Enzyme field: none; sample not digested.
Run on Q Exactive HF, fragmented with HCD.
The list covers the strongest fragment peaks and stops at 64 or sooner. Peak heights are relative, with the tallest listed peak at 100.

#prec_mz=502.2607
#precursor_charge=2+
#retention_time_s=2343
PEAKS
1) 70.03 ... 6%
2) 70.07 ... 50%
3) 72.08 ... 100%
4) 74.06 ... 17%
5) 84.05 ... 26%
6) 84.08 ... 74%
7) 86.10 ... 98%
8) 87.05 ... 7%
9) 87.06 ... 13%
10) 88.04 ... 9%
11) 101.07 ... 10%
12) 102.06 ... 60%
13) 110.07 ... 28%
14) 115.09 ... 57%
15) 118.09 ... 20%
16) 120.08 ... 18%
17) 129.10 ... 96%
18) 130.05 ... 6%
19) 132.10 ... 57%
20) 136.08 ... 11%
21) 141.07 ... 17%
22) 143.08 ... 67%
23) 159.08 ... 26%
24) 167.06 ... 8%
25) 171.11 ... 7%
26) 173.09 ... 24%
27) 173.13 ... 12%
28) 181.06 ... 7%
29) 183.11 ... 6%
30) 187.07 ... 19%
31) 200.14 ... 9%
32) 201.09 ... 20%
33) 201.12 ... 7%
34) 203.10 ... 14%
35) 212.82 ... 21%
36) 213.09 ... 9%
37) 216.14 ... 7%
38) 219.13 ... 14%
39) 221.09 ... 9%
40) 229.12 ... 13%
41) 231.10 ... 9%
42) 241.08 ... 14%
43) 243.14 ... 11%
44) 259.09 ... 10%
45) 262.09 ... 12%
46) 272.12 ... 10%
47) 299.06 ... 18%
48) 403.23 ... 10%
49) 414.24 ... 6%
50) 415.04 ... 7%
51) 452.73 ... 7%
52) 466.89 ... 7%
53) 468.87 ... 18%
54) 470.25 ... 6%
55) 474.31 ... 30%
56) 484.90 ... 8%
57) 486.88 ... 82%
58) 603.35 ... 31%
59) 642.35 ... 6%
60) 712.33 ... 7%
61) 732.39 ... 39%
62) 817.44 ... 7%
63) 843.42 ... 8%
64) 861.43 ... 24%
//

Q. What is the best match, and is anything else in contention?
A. AAEEESRVL
Confidence: confident

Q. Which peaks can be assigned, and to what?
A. y1 (132.10), y4 (474.31), y5 (603.35), y6 (732.39), y7 (861.43), b2 (143.08), b3 (272.12), y7-H2O (843.42), a2 (115.09), imm(V) (72.08), imm(E-H2O) (84.05), imm(L/I) (86.10), imm(E) (102.06)

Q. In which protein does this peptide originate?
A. RNA 5'-monophosphate methyltransferase (BCDIN3D, Q7Z5W3), residues 16 to 24.

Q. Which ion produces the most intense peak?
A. m/z 72.08 is identified as imm(V), representing the immonium ion of valine.

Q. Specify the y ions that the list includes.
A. y1, y4, y5, y6 and y7.

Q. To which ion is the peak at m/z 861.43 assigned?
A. Ion: y7. m/z: 861.43. Corresponds to the last 7 residues (EEESRVL), charge 1+.